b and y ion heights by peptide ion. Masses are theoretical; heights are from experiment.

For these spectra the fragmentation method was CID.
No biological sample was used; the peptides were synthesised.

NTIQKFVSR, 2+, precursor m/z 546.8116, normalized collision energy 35
175.12 = 7.0 y(1); 216.10 = 20.0 b(2); 262.15 = 19.0 y(2); 293.17 = 4.0 b(5)++; 318.70 = 1.0 y(5)++; 329.18 = 16.0 b(3); 361.22 = 23.0 y(3); 382.72 = 5.0 y(6)++; 416.24 = 4.0 b(7)++; 439.27 = 75.0 y(7)++
457.24 = 6.0 b(4); 459.76 = 1.0 b(8)++; 489.79 = 56.0 y(8)++; 508.29 = 95.0 y(4); 585.34 = 3.0 b(5); 636.38 = 84.0 y(5); 732.40 = 7.0 b(6); 764.44 = 100.0 y(6); 831.47 = 6.0 b(7); 877.53 = 36.0 y(7)
918.50 = 4.0 b(8)

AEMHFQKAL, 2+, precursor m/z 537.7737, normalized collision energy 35
201.09 = 6.0 b(2); 203.14 = 6.0 y(2); 331.23 = 6.0 y(3); 332.13 = 2.0 b(3); 372.66 = 14.0 b(6)++; 436.71 = 16.0 b(7)++; 437.73 = 39.0 y(7)++; 459.29 = 5.0 y(4); 469.19 = 8.0 b(4); 472.23 = 100.0 b(8)++
502.26 = 5.0 y(8)++; 606.36 = 13.0 y(5); 616.25 = 7.0 b(5); 743.42 = 10.0 y(6); 744.31 = 19.0 b(6); 872.41 = 14.0 b(7); 874.46 = 5.0 y(7); 943.45 = 2.0 b(8)

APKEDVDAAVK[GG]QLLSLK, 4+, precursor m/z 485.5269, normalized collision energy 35
147.11 = 3.0 y(1); 169.10 = 2.0 b(2); 230.66 = 3.0 y(4)++; 260.20 = 5.0 y(2); 271.13 = 13.0 b(5)++; 287.20 = 3.0 y(5)++; 297.19 = 4.0 b(3); 320.67 = 31.0 b(6)++; 347.23 = 43.0 y(3); 348.23 = 7.0 y(8)+++
351.23 = 4.0 y(6)++; 371.90 = 4.0 y(9)+++; 378.18 = 71.0 b(7)++; 395.58 = 14.0 y(10)+++; 413.70 = 55.0 b(8)++; 426.23 = 17.0 b(4); 433.93 = 28.0 y(11)+++; 449.22 = 21.0 b(9)++; 456.24 = 15.0 b(12)+++; 460.31 = 59.0 y(4)
466.95 = 10.0 y(12)+++; 472.30 = 33.0 y(7)++; 493.93 = 8.0 b(13)+++; 498.75 = 11.0 b(10)++; 521.83 = 96.0 y(8)++; 531.63 = 4.0 b(14)+++; 541.26 = 30.0 b(5); 548.31 = 4.0 y(14)+++; 557.35 = 61.0 y(9)++; 560.64 = 1.0 b(15)+++
573.40 = 35.0 y(5); 591.00 = 27.0 y(15)+++; 592.87 = 67.0 y(10)++; 598.33 = 2.0 b(16)+++; 619.82 = 7.0 b(11)++; 623.35 = 72.0 y(16)+++; 640.33 = 29.0 b(6); 650.39 = 100.0 y(11)++; 683.85 = 17.0 b(12)++; 699.92 = 4.0 y(12)++
701.46 = 17.0 y(6); 740.39 = 14.0 b(13)++; 755.36 = 13.0 b(7); 757.43 = 2.0 y(13)++; 796.94 = 2.0 b(14)++; 821.95 = 1.0 y(14)++; 826.39 = 7.0 b(8); 840.45 = 3.0 b(15)++; 897.43 = 6.0 b(9); 943.59 = 4.0 y(7)
996.50 = 2.0 b(10)

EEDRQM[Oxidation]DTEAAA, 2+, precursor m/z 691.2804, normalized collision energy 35
530.22 = 1.0 b(4); 575.72 = 5.0 b(9)++; 611.24 = 31.0 b(10)++; 626.76 = 2.0 y(11)++; 646.76 = 100.0 b(11)++; 658.28 = 3.0 b(5); 805.31 = 2.0 b(6); 920.34 = 2.0 b(7); 1021.39 = 3.0 b(8); 1150.43 = 6.0 b(9)
1221.47 = 3.0 b(10)

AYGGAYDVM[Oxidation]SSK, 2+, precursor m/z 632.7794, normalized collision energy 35
234.14 = 2.0 y(2); 235.11 = 19.0 b(2); 292.13 = 8.0 b(3); 321.18 = 13.0 y(3); 349.15 = 7.0 b(4); 420.19 = 28.0 b(5); 423.19 = 2.0 y(7)++; 458.71 = 4.0 y(8)++; 468.21 = 14.0 y(4); 487.22 = 1.0 y(9)++
515.73 = 39.0 y(10)++; 567.28 = 12.0 y(5); 583.25 = 20.0 b(6); 597.26 = 21.0 y(11)++; 682.31 = 45.0 y(6); 698.28 = 5.0 b(7); 797.35 = 7.0 b(8); 845.37 = 79.0 y(7); 916.41 = 14.0 y(8); 944.38 = 8.0 b(9)
973.43 = 21.0 y(9); 1030.45 = 100.0 y(10); 1031.41 = 37.0 b(10); 1118.45 = 3.0 b(11)

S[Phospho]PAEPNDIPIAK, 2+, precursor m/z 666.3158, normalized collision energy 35
218.15 = 1.0 y(2); 265.06 = 4.0 b(2); 336.10 = 7.0 b(3); 428.29 = 44.0 y(4); 434.25 = 10.0 y(8)++; 465.14 = 35.0 b(4); 498.77 = 12.0 y(9)++; 534.29 = 4.0 y(10)++; 541.37 = 10.0 y(5); 582.82 = 2.0 y(11)++
656.40 = 3.0 y(6); 770.44 = 1.0 y(7); 791.26 = 5.0 b(7); 867.49 = 100.0 y(8); 904.34 = 10.0 b(8); 996.54 = 21.0 y(9); 1114.48 = 3.0 b(10); 1185.52 = 3.0 b(11)

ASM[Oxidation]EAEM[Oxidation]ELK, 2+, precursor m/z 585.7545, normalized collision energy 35
260.20 = 8.0 y(2); 306.11 = 3.0 b(3); 389.24 = 9.0 y(3); 433.20 = 2.0 y(7)++; 435.15 = 11.0 b(4); 506.72 = 100.0 y(8)++; 536.27 = 22.0 y(4); 550.24 = 37.0 y(9)++; 635.23 = 8.0 b(6); 665.32 = 33.0 y(5)
736.35 = 34.0 y(6); 782.27 = 7.0 b(7); 865.40 = 39.0 y(7); 911.31 = 6.0 b(8); 1012.43 = 7.0 y(8); 1024.40 = 25.0 b(9)

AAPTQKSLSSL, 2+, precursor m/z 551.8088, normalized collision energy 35
219.13 = 2.0 y(2); 306.17 = 2.0 y(3); 480.77 = 100.0 y(9)++; 486.26 = 3.0 b(10)++; 506.28 = 1.0 y(5); 797.45 = 5.0 b(8); 884.48 = 4.0 b(9); 960.54 = 2.0 y(9)

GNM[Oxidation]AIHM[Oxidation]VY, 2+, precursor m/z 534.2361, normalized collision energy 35
172.07 = 1.0 b(2); 182.08 = 30.6 y(1); 281.15 = 3.1 y(2); 319.11 = 5.1 b(3); 320.65 = 3.1 b(6)++; 390.14 = 6.1 b(4); 394.16 = 4.1 b(7)++; 428.18 = 5.1 y(3); 443.70 = 100.0 b(8)++; 448.70 = 14.3 y(7)++
503.23 = 38.8 b(5); 505.73 = 5.1 y(8)++; 565.24 = 47.9 y(4); 640.29 = 6.1 b(6); 678.33 = 8.2 y(5); 749.37 = 33.7 y(6); 787.32 = 4.1 b(7); 886.39 = 63.3 b(8); 896.40 = 5.1 y(7)

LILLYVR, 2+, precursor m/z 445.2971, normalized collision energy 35
175.12 = 2.0 y(1); 227.18 = 36.0 b(2); 274.19 = 3.0 y(2); 332.21 = 5.0 y(5)++; 340.26 = 16.0 b(3); 388.76 = 16.0 y(6)++; 437.25 = 31.0 y(3); 453.34 = 3.0 b(4); 550.33 = 18.0 y(4); 616.41 = 3.0 b(5)
663.42 = 100.0 y(5); 715.48 = 2.0 b(6); 776.50 = 2.0 y(6)

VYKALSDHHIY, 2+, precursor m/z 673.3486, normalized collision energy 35
263.14 = 2.0 b(2); 295.17 = 3.0 y(2); 391.23 = 3.0 b(3); 432.22 = 6.0 y(3); 442.72 = 3.0 y(7)++; 462.27 = 10.0 b(4); 526.27 = 20.0 b(9)++; 542.28 = 17.0 y(9)++; 569.28 = 56.0 y(4); 575.36 = 10.0 b(5)
582.81 = 100.0 b(10)++; 623.81 = 6.0 y(10)++; 662.39 = 2.0 b(6); 684.31 = 2.0 y(5); 771.34 = 17.0 y(6); 777.41 = 20.0 b(7); 884.43 = 16.0 y(7); 914.47 = 7.0 b(8); 955.46 = 25.0 y(8); 1051.53 = 10.0 b(9)
1083.56 = 6.0 y(9)

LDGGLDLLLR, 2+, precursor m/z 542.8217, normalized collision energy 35
175.12 = 7.0 y(1); 229.12 = 24.0 b(2); 286.14 = 5.0 b(3); 288.20 = 24.0 y(2); 315.20 = 3.0 y(5)++; 343.16 = 15.0 b(4); 401.29 = 31.0 y(3); 428.77 = 12.0 y(8)++; 456.25 = 16.0 b(5); 486.28 = 3.0 y(9)++
514.37 = 25.0 y(4); 571.27 = 9.0 b(6); 629.40 = 100.0 y(5); 684.36 = 10.0 b(7); 742.48 = 21.0 y(6); 797.44 = 10.0 b(8); 799.50 = 11.0 y(7); 856.53 = 94.0 y(8); 910.52 = 8.0 b(9); 971.55 = 17.0 y(9)

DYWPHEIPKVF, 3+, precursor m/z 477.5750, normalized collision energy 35
166.09 = 6.0 y(1); 265.15 = 3.0 y(2); 279.10 = 18.0 b(2); 435.25 = 47.0 y(7)++; 465.18 = 10.0 b(3); 471.21 = 2.0 b(7)++; 483.77 = 24.0 y(8)++; 490.30 = 11.0 y(4); 576.81 = 100.0 y(9)++; 603.39 = 5.0 y(5)
633.32 = 3.0 b(10)++; 658.35 = 2.0 y(10)++; 732.43 = 3.0 y(6)